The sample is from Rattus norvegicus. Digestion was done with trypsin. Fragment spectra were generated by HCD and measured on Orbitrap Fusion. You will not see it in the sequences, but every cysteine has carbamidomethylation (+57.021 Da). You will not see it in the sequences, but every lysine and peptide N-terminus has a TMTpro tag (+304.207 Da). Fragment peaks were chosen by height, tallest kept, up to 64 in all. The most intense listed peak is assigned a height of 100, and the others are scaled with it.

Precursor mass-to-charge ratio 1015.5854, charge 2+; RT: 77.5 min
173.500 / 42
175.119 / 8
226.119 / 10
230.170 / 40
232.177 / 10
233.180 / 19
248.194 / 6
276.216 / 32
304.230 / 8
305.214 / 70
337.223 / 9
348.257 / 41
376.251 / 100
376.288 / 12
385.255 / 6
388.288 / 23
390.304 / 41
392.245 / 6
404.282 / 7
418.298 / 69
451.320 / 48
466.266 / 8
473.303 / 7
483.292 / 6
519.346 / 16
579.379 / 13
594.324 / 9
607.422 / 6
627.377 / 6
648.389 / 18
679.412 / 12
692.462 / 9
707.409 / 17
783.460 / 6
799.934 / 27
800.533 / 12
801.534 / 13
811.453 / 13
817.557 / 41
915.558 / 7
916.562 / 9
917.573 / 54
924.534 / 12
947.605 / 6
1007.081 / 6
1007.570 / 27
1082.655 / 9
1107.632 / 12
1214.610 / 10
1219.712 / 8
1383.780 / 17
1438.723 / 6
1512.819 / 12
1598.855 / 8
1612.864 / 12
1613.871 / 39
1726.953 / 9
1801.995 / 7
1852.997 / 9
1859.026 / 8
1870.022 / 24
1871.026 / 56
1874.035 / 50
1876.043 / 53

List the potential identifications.
ITEYLCEPLRK
P(correct): 99%
Competing matches: none close

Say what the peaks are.
305.214: tag ion; 418.298: b1; 451.320: y1; 817.557: y4; 390.304: a1; 648.389: b3; 519.346: b2; 811.453: b4; 1612.864: y10; 924.534: b5; 800.533: y4-17; 1219.712: y7; 783.460: a4; 607.422: y2

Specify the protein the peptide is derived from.
AP-1 complex subunit beta-1 (Ap1b1, P52303), residues 118 to 128 (shared; other genes: 1).

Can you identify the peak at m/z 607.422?
You are looking at y2 at m/z 607.422, which corresponds to the last 2 residues (RK), charge 1+.

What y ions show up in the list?
y1, y2, y4, y7 and y10.

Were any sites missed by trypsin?
Missed cleavage count: 1; located after R10.